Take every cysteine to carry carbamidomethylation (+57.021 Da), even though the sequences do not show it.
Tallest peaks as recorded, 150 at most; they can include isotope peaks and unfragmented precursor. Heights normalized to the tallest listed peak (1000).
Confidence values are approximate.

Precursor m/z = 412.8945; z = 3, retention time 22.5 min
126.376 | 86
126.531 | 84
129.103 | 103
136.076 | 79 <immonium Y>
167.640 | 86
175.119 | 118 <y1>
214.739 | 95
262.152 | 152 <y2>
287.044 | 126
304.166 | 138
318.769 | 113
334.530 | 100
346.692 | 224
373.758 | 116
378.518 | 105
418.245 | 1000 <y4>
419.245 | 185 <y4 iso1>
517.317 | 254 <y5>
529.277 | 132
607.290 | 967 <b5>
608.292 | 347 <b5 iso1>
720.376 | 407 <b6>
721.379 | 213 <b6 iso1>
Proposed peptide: YARSEIVGVSR
Match probability: 99%
Modified residues: none
Chemical formula: C53H89N17O17
Theoretical neutral mass: 1235.6622 Da
Mass error: -0.5 ppm
Share of listed intensity explained: 71%
Bond coverage: 5 of 10
Protein match: Plakophilin-2 (PKP2, Q99959)
Protein positions: 194-204
Protein's organism: Homo sapiens
Residues whose order the peaks leave open: Y1-E5, G8-V9

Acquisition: Organism of origin: Homo sapiens. Peptides were produced with trypsin as the protease. Precursors were fragmented using HCD; instrument: Orbitrap Eclipse.